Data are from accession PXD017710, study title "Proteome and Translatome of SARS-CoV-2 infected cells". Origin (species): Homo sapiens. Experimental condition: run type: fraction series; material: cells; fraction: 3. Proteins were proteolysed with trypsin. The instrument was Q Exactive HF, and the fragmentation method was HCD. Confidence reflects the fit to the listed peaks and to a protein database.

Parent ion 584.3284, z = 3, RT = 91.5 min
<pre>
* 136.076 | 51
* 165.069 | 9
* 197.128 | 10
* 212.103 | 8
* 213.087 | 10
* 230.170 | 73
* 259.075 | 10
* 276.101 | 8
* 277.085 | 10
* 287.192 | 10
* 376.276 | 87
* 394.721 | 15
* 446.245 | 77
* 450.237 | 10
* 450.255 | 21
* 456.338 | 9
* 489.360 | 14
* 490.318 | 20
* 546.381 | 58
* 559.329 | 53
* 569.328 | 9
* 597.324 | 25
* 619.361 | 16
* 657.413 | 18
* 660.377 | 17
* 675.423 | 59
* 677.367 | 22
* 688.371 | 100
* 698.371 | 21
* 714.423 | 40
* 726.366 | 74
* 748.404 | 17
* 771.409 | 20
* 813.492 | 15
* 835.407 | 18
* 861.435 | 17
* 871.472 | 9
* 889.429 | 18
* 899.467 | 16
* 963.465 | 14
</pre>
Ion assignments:
m/z 376.28: y1
m/z 489.36: y2
m/z 546.38: y3
m/z 675.42: y4
m/z 446.25: b2
m/z 559.33: b3
m/z 688.37: b4
m/z 835.41: b5
m/z 963.47: b6
m/z 657.41: y4-H2O
m/z 771.41: b5-CH4SO
m/z 899.47: b6-CH4SO
m/z 660.38: a4
m/z 259.08: internal EM[Oxidation]-H2O
m/z 276.10: internal M[Oxidation]Q
m/z 277.09: internal EM[Oxidation]
m/z 230.17: cleaved tag
Ranking:
1. [TMT6plex]-TDLEM[Oxidation]QIEGLK[TMT6plex], 0.99
Modifications: a TMT 6/10/11-plex tag on the N-terminus, oxidation on M5 and a TMT 6/10/11-plex tag on K11
Mass error: +2.6 ppm
Matched intensity: 59%
Backbone bonds with an ion: 9 of 10
Observed mass: 1749.963 Da
Residues whose order the peaks leave open: T1-D2
Apparently also in the isolation window: [TMT6plex]-GYFEYIEENK[TMT6plex] (3+, m/z 583.98): b2 450.26, y2 490.32, b3 597.32, y3 619.36, b4 726.37, y4 748.40, b5 889.43